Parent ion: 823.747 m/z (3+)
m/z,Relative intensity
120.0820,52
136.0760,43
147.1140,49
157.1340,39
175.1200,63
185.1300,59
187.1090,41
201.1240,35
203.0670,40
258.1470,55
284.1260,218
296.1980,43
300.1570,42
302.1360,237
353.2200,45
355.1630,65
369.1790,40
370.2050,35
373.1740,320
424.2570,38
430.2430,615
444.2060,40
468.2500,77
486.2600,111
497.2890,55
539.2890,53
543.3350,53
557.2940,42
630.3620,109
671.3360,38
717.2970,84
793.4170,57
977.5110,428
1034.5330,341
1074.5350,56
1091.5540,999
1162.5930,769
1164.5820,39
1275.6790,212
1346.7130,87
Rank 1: LISGEHVGALAMSEPNAGSDVVGMK
How sure: 0.60
Runners-up: none of these (0.40)
Peak annotations: 147.1140 (y1); 296.1980 (b3-H2O); 353.2200 (b4-H2O); 793.4170 (b8); 1074.5350 (y11)

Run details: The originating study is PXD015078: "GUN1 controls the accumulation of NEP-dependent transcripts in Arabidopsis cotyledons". The sample under study is from Arabidopsis thaliana. Sample conditions: strain: Col-0; genotype: wild type; material: seedlings (cotyledons); treatment: lincomycin; time: 6 days after sowing; extract: soluble protein fraction. The digestion used trypsin. Which instrument? Q Exactive.